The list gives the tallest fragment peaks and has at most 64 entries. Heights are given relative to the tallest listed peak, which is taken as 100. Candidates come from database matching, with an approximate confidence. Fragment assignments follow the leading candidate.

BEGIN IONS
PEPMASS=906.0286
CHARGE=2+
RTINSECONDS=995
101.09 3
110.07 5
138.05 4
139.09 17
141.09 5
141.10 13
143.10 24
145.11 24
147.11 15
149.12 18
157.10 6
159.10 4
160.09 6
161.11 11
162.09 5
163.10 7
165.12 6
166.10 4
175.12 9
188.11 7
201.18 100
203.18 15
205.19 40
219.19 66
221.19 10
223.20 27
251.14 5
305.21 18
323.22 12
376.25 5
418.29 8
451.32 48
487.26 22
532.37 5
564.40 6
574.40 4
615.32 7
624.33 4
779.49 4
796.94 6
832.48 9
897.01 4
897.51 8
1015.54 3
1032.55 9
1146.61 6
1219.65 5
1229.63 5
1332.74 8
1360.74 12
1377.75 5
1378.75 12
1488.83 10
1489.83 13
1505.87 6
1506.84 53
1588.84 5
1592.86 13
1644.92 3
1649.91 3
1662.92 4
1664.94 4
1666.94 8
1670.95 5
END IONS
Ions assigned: 305.21 [tag ion], 418.29 [b1+], 451.32 [y1+], 564.40 [y2+], 574.40 [b2+], 615.32 [b8-H2O++], 624.33 [b8++], 779.49 [y4+], 832.48 [b4+], 897.01 [prec-H2O++], 897.51 [prec-NH3++], 1015.54 [b6-NH3+], 1032.55 [b6+], 1146.61 [b7+], 1219.65 [y8-H2O+], 1229.63 [b8-H2O+], 1332.74 [a9+], 1360.74 [b9+]
Putative IDs:
- [iTRAQ8plex]-LREEAENTLK[iTRAQ8plex] [99%]
Share of listed intensity explained: 21%
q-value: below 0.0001
From protein: Neuronal intermediate filament family member 1 (A0A3Q1FXX1)
Organism: Acanthochromis polyacanthus
Precursor neutral mass: 1810.043 Da
Order not shown by the fragments: A5-E6

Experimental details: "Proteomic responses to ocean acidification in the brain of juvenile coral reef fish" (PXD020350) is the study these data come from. Organism: Acanthochromis polyacanthus. Conditions of this sample: material: whole brain; time: juvenile, 5 weeks old; extract: protein, tryptic peptides, SCX fractionated; mixed channels: control and elevated CO2 (short-term, long-term, inter-generational) for sensitive and tolerant parental phenotypes. Digestion: trypsin. Measured on Q Exactive HF.